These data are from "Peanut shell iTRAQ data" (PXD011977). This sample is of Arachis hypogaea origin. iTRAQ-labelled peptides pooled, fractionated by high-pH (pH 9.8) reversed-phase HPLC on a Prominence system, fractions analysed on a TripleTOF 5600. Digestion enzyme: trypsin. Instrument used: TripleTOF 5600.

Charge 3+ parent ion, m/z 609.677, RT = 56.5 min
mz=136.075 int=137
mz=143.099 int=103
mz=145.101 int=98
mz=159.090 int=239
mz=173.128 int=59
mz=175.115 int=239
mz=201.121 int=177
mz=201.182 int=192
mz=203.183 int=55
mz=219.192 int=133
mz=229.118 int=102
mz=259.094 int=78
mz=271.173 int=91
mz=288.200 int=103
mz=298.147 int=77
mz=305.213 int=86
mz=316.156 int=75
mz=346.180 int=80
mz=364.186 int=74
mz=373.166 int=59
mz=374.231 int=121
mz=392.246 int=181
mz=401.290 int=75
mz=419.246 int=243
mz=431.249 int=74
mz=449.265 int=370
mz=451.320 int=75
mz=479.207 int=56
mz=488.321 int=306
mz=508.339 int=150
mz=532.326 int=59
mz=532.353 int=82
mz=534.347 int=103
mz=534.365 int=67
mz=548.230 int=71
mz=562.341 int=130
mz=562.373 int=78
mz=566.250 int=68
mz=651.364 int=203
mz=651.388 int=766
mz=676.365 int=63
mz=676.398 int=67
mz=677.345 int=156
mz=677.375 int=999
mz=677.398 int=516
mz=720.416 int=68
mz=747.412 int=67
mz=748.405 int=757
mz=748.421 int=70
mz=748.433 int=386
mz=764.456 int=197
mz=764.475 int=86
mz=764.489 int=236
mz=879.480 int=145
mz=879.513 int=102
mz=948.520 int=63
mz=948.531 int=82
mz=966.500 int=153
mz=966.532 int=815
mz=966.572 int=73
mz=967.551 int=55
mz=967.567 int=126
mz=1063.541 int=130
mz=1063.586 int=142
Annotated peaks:
136.075: imm(Y)
229.118: int(LD)
271.173: y(2)-NH3
288.200: y(2)
305.213: cleaved tag
346.180: int(IYS-H2O)
364.186: int(IYS)
374.231: y(6)-NH3 2+
392.246: b(1)
401.290: y(3)
431.249: b(2)-H2O
449.265: b(2)
488.321: y(4)
534.347: a(3)
562.341: b(3)
651.388: y(5)
677.375: b(4)
720.416: a(5)
748.421: b(5)
764.475: y(6)
879.480: y(7)
948.520: y(8)-H2O
948.531: b(7)
966.532: y(8)
1063.541: b(8)
Potential peptides:
#1 (itraq8)-SGLDAISDIYSILR (very high)
Mods: an iTRAQ 8-plex tag on the N-terminus
Share of listed intensity explained: 47%
Bond coverage: 12 of 13
Residues the ladder does not order: L13-R14